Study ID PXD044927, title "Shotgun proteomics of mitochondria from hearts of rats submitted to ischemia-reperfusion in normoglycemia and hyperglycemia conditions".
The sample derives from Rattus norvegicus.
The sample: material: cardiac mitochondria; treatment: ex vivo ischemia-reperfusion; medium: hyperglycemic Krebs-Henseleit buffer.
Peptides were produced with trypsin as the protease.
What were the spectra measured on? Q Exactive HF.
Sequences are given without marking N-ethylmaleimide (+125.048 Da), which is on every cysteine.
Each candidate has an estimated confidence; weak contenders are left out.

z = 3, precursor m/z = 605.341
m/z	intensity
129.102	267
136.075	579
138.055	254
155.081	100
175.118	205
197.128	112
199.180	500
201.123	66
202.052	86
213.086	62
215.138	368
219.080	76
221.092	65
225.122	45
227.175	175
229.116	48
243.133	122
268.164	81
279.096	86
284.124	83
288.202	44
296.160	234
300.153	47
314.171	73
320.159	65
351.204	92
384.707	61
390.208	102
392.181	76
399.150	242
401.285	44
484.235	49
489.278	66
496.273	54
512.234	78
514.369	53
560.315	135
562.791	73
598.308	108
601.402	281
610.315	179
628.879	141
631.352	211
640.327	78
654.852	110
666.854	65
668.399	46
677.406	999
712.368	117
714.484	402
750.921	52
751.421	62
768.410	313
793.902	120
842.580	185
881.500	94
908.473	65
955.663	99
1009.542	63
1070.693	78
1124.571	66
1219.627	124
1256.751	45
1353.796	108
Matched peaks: 175.12 = y1; 288.20 = y2; 401.29 = y3; 514.37 = y4; 601.40 = y5; 714.48 = y6; 842.58 = y7; 955.66 = y8; 1070.69 = y9; 1256.75 = y11; 628.88 = y11^2; 1353.80 = y12; 677.41 = y12^2; 750.92 = y13^2; 243.13 = b2; 314.17 = b3; 668.40 = y12-H2O^2; 225.12 = b2-H2O; 296.16 = b3-H2O; 598.31 = b11-H2O^2; 215.14 = a2; 155.08 = internal PG; 201.12 = internal LS; 219.08 = internal AM(ox); 229.12 = internal DL; 284.12 = internal PGE; 399.15 = internal PGED; 512.23 = internal PGEDL; 640.33 = internal PGEDLK; 751.42 = y13^2+i
Proposed peptide: ELAM(ox)PGEDLKLSLILR
Estimated probability: 99%
Theoretical neutral mass: 1813.0019 Da; Share of listed intensity explained: 50%
Apparently also in the isolation window: LLYDLADQLHAAVGASR (3+, m/z 604.99): 227.18 = b2; 390.21 = y4; 489.28 = y5; 560.32 = y6; 631.35 = y7; 768.41 = y8; 1124.57 = y11